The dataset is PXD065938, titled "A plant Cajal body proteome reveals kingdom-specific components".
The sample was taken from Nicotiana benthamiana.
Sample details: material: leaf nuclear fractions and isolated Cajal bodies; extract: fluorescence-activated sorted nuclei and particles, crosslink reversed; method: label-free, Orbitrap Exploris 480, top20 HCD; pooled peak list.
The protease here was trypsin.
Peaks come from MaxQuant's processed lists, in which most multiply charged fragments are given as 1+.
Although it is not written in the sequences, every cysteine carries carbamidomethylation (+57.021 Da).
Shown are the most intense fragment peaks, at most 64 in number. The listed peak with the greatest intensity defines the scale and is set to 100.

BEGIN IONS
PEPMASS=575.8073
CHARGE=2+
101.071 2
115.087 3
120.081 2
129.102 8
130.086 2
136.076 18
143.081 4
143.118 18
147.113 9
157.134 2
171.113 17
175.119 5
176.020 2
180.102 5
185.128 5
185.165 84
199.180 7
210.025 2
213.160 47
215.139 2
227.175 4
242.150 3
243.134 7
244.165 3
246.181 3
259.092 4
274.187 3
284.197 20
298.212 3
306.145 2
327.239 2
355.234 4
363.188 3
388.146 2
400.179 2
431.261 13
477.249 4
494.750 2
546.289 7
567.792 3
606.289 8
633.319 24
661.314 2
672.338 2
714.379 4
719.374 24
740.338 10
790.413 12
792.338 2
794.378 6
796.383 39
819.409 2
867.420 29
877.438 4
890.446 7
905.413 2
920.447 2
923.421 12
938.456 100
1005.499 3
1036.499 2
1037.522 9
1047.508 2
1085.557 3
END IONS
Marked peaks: 147.11 y_1 +K, 246.18 y_2 +V, 431.26 y_4 +GQ, 546.29 y_5 +D, 633.32 y_6 +S, 796.38 y_7 +Y, 867.42 y_8 +A, 938.46 y_9 +A, 1037.52 y_10 +V, 213.16 b_2 +LV, 284.20 b_3 +A, 355.23 b_4 +A, 129.10 y_1-H2O, 130.09 y_1-NH3, 920.45 y_9-H2O, 185.17 a_2, 327.24 a_4, 115.09 internal-AA-CO, 143.08 internal-AA, 143.12 internal-VA-CO, 171.11 internal-VA, 242.15 internal-VAA, 306.15 internal-AAY, 388.15 internal-SDGQ, 400.18 internal-DGQV, 101.07 immonium Q, 136.08 immonium Y
Peptide: LVAAYSDGQVK (0.99)
Modified residues: none
Elemental formula: C51H83N13O17
Calculated monoisotopic mass: 1149.6030 Da
Precursor mass error: -2.6 ppm
Bonds covered: 9 of 10
Precursor neutral mass: 1149.600 Da